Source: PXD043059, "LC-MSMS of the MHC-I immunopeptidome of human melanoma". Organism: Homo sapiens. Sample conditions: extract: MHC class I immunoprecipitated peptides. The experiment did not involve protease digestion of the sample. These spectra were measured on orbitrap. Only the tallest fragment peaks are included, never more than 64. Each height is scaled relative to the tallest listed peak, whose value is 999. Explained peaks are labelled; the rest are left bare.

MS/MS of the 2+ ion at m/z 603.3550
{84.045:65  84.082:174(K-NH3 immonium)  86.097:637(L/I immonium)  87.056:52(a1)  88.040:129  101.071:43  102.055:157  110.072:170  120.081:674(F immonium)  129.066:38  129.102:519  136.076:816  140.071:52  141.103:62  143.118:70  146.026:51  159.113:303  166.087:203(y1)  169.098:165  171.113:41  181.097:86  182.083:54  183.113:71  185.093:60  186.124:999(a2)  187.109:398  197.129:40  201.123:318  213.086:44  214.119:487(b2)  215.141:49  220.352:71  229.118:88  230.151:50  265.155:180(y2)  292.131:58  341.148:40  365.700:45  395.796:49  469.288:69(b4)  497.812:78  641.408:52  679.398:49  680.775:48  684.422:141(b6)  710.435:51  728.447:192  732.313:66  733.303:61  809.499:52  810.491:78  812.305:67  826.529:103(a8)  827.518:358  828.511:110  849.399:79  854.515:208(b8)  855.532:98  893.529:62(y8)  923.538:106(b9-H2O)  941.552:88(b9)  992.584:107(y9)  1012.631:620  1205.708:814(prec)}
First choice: NVVRSKGLSVF (very strong, 99%)
Mods: none | Molecular formula: C54H92N16O15 | Calculated mass: 1204.6928 Da | Mass error: +2.2 ppm | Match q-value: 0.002 | Protein: Transmembrane glycoprotein NMB (GPNMB, Q14956) | Location: 534-544 | Taxon: Homo sapiens | Residues the ladder does not order: N1-V2, S5-K6, G7-L8